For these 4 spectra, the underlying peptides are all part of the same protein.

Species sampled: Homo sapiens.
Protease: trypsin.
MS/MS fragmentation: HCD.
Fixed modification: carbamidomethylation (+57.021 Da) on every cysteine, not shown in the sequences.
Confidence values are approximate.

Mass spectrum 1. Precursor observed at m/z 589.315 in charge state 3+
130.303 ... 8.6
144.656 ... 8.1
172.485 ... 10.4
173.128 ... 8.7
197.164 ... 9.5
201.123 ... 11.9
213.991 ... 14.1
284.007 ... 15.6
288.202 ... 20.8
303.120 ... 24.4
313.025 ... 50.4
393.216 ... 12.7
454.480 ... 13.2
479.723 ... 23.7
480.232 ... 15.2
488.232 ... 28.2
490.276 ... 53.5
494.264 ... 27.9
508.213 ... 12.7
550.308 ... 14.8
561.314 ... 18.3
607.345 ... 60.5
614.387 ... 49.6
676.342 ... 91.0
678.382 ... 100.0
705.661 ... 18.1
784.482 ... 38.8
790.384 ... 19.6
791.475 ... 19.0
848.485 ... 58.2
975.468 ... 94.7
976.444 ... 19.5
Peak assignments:
678.38,y6+
975.47,b9+
676.34,b6+
607.35,y5+
848.49,y8+
490.28,b4+
614.39,y6-CH4SO+
488.23,b9++
494.26,y4+
479.72,b9-NH3++
790.38,b7+
791.48,y7+
561.31,b5+
393.22,y3+
Rank 1: RVSFADNQGLALTM[Oxidation]VK - 0.99

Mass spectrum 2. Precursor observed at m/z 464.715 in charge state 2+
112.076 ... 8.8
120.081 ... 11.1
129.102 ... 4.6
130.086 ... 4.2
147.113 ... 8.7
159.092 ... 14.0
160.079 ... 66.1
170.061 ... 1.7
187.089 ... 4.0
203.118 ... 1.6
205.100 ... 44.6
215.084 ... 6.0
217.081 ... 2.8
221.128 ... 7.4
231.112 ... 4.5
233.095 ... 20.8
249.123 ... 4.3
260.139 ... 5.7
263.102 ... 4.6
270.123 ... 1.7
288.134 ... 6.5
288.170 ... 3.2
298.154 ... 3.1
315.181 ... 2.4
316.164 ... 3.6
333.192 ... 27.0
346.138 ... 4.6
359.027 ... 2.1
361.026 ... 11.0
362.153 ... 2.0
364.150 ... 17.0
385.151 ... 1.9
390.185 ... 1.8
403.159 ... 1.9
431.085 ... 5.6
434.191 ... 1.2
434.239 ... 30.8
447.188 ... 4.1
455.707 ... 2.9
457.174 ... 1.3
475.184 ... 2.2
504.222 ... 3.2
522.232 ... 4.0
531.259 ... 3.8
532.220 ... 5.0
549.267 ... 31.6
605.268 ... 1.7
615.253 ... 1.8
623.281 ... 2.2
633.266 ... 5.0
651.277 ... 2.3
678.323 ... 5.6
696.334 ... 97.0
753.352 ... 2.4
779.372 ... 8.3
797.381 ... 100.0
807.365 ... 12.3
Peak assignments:
797.38,y6+
696.33,y5+
205.10,a2+
549.27,y4+
434.24,y3+
333.19,y2+
233.10,b2+
364.15,internal TFD
159.09,immonium W
120.08,immonium F
147.11,y1+
779.37,y6-H2O+
221.13,internal TF-CO
288.13,internal TW
215.08,b2-H2O+
260.14,internal TW-CO
678.32,y5-H2O+
129.10,y1-H2O+
346.14,internal TFD-H2O
263.10,internal FD
231.11,internal TF-H2O
249.12,internal TF
130.09,y1-NH3+
531.26,y4-H2O+
316.16,y2-NH3+
455.71,p-H2O++
217.08,internal DT
315.18,y2-H2O+
362.15,b3-H2O+
403.16,internal DTW
385.15,internal DTW-H2O
390.19,y6-H2O++
270.12,internal TW-H2O
Rank 1: MTFDTWK - 0.99

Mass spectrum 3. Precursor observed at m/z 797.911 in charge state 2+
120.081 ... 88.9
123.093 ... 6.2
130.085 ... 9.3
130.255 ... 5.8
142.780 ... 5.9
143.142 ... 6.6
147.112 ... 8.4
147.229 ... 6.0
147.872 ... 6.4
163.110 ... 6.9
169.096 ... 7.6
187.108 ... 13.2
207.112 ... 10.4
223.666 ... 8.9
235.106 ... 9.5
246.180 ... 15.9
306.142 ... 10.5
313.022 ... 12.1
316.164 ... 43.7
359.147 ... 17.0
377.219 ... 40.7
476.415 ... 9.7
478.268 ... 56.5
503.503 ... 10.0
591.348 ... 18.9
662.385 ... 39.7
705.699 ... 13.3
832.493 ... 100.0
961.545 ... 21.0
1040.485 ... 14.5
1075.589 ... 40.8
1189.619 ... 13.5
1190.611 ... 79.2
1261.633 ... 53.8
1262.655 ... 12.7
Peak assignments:
832.49,y8+
120.08,immonium F
1190.61,y11+
478.27,y4+
1261.63,y12+
316.16,b3-H2O+
1075.59,y10+
377.22,y3+
662.39,y6+
961.55,y9+
591.35,y5+
246.18,y2+
187.11,b2+
306.14,internal SFA
207.11,internal SF-CO
235.11,internal SF
130.09,y1-NH3+
147.11,y1+
169.10,b2-H2O+
Rank 1: VSFADNQ[Deamidated]GLALTMVK - 0.85; else VSFADN[Deamidated]QGLALTMVK - 0.15
The doubt is over which residue is modified.

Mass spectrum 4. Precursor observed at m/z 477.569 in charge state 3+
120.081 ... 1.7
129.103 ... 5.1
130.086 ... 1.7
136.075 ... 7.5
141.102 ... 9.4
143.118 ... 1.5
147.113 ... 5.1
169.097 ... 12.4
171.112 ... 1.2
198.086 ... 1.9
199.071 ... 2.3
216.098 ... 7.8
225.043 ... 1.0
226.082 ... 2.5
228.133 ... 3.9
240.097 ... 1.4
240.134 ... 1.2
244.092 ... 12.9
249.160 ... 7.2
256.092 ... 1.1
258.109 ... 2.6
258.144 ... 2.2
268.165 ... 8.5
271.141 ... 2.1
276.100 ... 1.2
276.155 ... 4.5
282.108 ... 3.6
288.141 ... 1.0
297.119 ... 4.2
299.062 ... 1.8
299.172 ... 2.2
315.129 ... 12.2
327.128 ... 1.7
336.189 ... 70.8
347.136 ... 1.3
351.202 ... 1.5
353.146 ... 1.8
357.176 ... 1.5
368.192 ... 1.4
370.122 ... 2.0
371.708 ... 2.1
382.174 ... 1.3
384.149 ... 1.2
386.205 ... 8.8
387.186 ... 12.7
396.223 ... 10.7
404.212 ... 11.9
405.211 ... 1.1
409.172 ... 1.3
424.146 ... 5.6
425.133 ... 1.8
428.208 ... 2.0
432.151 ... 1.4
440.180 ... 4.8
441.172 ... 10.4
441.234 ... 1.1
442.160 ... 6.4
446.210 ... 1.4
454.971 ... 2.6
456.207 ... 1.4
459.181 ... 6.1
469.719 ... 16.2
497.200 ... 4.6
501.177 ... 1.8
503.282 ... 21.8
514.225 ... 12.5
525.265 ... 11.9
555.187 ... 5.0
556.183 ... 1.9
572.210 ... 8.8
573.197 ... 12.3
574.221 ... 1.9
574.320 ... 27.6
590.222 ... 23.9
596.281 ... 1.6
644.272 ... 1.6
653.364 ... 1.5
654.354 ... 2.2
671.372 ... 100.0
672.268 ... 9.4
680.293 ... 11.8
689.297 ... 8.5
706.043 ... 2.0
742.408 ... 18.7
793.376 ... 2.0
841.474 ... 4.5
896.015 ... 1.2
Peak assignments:
671.37,y6+
336.19,y6++
574.32,y5+
590.22,b6+
503.28,y4+
742.41,y7+
244.09,b2+
387.19,y3-NH3+
169.10,internal AP
573.20,b6-NH3+
315.13,b3+
404.21,y3+
525.27,internal PAVQE
396.22,internal PAVQ
441.17,b5-H2O+
672.27,b7-NH3+
141.10,internal AP-CO
386.21,y3-H2O+
572.21,b6-H2O+
268.17,internal VAP
689.30,b7+
216.10,a2+
442.16,b5-NH3+
459.18,b5+
129.10,y1-H2O+
147.11,y1+
276.16,y2+
841.47,y8+
297.12,b3-H2O+
228.13,internal VQ
258.11,internal QE
226.08,b2-H2O+
299.17,internal AVQ
258.14,y2-H2O+
371.71,y7++
130.09,y1-NH3+
357.18,internal VQE
653.36,y6-H2O+
143.12,internal VA-CO
240.10,internal QE-H2O
347.14,internal ASGM
384.15,b4-H2O+
171.11,internal VA
240.13,internal APA
276.10,internal SGM
Rank 1: NEASGMVAPAVQEK - 0.99

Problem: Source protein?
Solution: Protein phosphatase 1 regulatory subunit 3B (PPP1R3B, Q86XI6).

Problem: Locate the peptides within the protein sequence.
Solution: NEASGMVAPAVQEK (44-57), RVSFADNQGLALTMVK (62-77), VSFADNQGLALTMVK (63-77), MTFDTWK (164-170).

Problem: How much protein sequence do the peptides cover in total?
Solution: Sequence coverage is 13% (37 of 285 residues).